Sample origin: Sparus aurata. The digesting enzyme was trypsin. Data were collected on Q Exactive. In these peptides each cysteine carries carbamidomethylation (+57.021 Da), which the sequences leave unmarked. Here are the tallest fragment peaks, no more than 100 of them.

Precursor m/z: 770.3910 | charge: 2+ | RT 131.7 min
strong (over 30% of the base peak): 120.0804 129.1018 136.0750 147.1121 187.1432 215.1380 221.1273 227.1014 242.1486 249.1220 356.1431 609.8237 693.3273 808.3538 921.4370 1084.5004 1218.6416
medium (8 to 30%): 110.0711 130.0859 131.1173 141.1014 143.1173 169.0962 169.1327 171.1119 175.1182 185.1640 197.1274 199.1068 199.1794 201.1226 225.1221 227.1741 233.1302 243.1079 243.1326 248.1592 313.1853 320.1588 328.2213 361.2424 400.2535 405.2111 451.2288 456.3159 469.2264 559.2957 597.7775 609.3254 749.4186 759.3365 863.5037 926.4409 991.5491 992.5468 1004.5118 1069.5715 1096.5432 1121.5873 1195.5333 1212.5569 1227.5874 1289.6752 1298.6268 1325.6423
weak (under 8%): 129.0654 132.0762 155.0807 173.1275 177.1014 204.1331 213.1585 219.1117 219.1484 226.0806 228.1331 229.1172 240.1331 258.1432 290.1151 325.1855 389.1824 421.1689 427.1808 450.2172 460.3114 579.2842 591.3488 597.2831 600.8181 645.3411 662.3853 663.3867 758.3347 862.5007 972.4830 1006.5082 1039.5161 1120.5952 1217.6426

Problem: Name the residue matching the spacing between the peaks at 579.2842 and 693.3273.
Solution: Between the peaks lies a gap of 114.0431, matching asparagine (N), for which the residue mass is 114.0429.

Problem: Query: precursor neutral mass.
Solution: 1538.767 Da, obtained as 2 × (m/z − 1.00728).

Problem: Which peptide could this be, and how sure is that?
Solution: TIIQYIDNQFER
Certainty: 0.99
Could also be: none in contention

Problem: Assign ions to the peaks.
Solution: immonium F = 120.0804, immonium Y = 136.0750, y1 = 175.1182, a2 = 187.1432, b2-18 = 197.1274, b2 = 215.1380, b3 = 328.2213, int(IQY) = 405.2111, y3 = 451.2288, y4 = 579.2842, y9-18(2+) = 597.7775, y5 = 693.3273, y6 = 808.3538, y7 = 921.4370, y8 = 1084.5004, y9-17 = 1195.5333, y9 = 1212.5569, y10 = 1325.6423

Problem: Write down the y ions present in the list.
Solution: y1, y3, y4, y5, y6, y7, y8, y9 and y10.

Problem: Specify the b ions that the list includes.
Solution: b2 and b3.

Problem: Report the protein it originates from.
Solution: Septin (zgc:63587, A0A671TLZ5), residues 134 to 145.